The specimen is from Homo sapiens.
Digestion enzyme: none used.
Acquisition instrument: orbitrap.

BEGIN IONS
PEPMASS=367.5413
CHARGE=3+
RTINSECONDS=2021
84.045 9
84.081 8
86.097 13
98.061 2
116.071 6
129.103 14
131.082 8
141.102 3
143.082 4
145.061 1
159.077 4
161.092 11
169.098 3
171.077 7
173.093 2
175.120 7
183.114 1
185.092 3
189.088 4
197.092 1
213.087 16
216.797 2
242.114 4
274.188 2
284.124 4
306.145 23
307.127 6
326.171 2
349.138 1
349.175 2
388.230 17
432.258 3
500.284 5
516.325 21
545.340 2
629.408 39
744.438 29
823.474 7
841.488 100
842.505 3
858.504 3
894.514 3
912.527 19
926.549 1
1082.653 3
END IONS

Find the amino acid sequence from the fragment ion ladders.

Precursor: m/z 367.5413; charge: 3+; neutral mass: 1099.602 Da.

y ladder as read from the C-terminus, with water plus a proton (19.018) as the base:
y1 175.120: +156.102 = R
y2 274.188: +99.068 = V
y3 388.230: +114.042 = N
y4 516.325: +128.095 = K
y5 629.408: +113.083 = L/I
y6 744.438: +115.030 = D
y7 841.488: +97.050 = P
y8 912.527: +71.039 = A
Remaining mass between the last y ion and MH+: 188.08 = a gap that could be S + T

From these steps alone: [gap 188.08]APDLKNVR. I and L are not distinguished.

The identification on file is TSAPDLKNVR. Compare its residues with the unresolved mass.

TS weighs 188.080, for the gap of 188.08.
The whole peptide comes to 1099.599 Da, against 1099.602 measured.

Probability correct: 99%
Peak assignments: y1 +R at 175.12; y2 +V at 274.19; y3 +N at 388.23; y4 +K at 516.33; y5 +L at 629.41; y6 +D at 744.44; y7 +P at 841.49; y8 +A at 912.53; y9++ +S at 500.28; b2 +TS at 189.09; y7-H2O at 823.47; y8-H2O at 894.51; b2-H2O at 171.08; b3-H2O at 242.11; a2 at 161.09; internal SA-CO at 131.08; internal AP-CO at 141.10; internal SA at 159.08; internal AP at 169.10; internal PD-CO at 185.09; internal PD at 213.09; internal APD at 284.12; internal PDL at 326.17; Imm-K-NH3 at 84.08; Imm-L/I at 86.10